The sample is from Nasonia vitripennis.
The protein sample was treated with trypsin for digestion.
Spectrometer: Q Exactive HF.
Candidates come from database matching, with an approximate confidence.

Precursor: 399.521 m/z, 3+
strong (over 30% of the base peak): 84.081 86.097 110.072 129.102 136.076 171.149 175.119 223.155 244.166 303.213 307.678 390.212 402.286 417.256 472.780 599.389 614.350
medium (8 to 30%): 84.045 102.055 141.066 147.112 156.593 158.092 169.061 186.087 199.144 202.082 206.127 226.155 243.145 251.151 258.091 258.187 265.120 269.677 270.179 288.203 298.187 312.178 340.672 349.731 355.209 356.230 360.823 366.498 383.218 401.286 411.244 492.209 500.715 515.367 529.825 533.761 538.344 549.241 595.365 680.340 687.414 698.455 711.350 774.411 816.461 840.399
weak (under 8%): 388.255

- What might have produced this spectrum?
  VPC[Carbamidomethyl]ENGEVHR
Conf.: 99%
Runners-up: n/a

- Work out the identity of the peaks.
  175.12 -> y1 | 110.07 -> H immonium | 411.24 -> y3 | 102.06 -> E immonium | 312.18 -> y2 | 366.50 -> y9+++ | 549.24 -> y9++ | 500.72 -> y8++ | 84.05 -> E-H2O immonium | 711.35 -> y6 | 840.40 -> y7 | 206.13 -> y3++ | 156.59 -> y2++ | 158.09 -> y1-NH3 | 492.21 -> y8-NH3++
Looks chimeric with: HIKEGDIVKR (3+), giving 251.15 -> b2 | 303.21 -> y2 | 515.37 -> y4 | 680.34 -> b6 | 687.41 -> y6 | 816.46 -> y7